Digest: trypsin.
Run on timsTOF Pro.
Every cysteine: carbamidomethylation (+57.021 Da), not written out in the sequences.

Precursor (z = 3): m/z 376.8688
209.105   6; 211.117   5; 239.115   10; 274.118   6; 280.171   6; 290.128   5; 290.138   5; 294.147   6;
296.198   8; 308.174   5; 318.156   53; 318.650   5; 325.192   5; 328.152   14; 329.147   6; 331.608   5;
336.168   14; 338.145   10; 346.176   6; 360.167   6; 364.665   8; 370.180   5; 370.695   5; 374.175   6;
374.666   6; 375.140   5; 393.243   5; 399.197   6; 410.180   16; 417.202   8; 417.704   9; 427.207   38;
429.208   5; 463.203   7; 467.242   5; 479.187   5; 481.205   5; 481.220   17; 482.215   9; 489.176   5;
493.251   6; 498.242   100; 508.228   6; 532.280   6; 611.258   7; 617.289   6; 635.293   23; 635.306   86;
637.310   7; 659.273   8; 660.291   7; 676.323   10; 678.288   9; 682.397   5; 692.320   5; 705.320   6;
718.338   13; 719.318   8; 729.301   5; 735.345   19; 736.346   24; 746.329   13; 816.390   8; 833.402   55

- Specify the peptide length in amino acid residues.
  Length: 10 residues.

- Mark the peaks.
  y3 (427.207), y4 (498.242), y5 (635.306), y5 2+ (318.156), y6 (736.346), y7 (833.402), y7 2+ (417.202), b3 (296.198), b4 (393.243), y3-NH3 (410.180), y4-NH3 (481.220), y5-H2O (617.289), y6-H2O (718.338), y6-NH3 (719.318), y6-NH3 2+ (360.167), y7-NH3 (816.390), internal HA (209.105), internal TH-CO (211.117), internal TH (239.115), internal PTH (336.168)

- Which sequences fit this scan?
  * PVVPTHAHDR	0.99

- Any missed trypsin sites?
  None present.

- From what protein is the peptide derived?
  ATP-grasp domain protein (CCNA_03848, A0A0H3CDC5), residues 109 to 118.

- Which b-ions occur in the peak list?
  b3 and b4.

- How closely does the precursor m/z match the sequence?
  Against the calculated m/z of 376.8685, the error is +0.9 ppm.